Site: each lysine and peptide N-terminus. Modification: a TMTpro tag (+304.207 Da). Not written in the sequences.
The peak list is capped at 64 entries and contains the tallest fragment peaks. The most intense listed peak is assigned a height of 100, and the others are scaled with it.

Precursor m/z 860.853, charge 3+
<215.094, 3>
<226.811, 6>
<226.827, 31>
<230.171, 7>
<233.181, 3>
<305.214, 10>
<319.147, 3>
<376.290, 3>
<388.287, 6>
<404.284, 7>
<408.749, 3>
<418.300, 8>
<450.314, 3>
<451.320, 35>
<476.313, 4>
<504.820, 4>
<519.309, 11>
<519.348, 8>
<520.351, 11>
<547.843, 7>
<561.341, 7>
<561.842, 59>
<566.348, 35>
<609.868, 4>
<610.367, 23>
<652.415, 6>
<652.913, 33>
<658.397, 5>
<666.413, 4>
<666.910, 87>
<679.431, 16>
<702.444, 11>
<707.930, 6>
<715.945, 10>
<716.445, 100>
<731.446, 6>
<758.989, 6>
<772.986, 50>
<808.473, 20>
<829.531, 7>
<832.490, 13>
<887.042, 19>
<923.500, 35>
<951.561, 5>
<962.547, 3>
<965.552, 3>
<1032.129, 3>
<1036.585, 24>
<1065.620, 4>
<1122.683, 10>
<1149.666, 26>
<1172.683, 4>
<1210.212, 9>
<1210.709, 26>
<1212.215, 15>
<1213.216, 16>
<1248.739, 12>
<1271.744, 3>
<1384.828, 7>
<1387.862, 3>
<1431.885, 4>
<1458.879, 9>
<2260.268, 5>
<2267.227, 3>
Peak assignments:
y1 +K	451.320
y2 +D	566.348
y3 +I	679.431
y4 +E	808.473
y5 +D	923.500
y6 +L	1036.585
y7 +L	1149.666
y8 +V	1248.739
y10 +PL	1458.879
b1 +V	404.284
b2 +D	519.309
b3++ +K	476.313
b4++ +G	504.820
b5 +N	1122.683
b5++	561.842
b6++ +P	610.367
b7++ +L	666.910
b8 +V	1431.885
b8++	716.445
b9++ +L	772.986
b10++ +L	829.531
b11++ +D	887.042
b12++ +E	951.561
b14++ +ID	1065.620
b7-NH3++	658.397
b8-NH3++	707.930
a1	376.290
intact tag	305.214
Putative peptide: VDKGNPLVLLDEIDK
Chance of being right: 0.99
PTMs: only the fixed ones; Chemical formula: C98[13C]21H201N21[15N]6O34; Explained intensity: 68%; Cleavages seen: 14 of 14; Measured neutral mass: 2579.537 Da

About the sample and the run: The sample under study is from Bdellovibrio bacteriovorus HD100. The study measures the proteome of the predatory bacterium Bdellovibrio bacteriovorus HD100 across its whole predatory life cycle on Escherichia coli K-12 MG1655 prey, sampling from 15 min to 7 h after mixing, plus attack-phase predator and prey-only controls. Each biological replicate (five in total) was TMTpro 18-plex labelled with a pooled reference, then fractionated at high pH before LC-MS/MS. The sample: strain: HD100 and K-12 MG1655; material: cell pellet; genotype: wild type; medium: Ca/HEPES buffer. The enzyme used for digestion was trypsin. The experiment used Orbitrap Fusion Lumos as its mass spectrometer.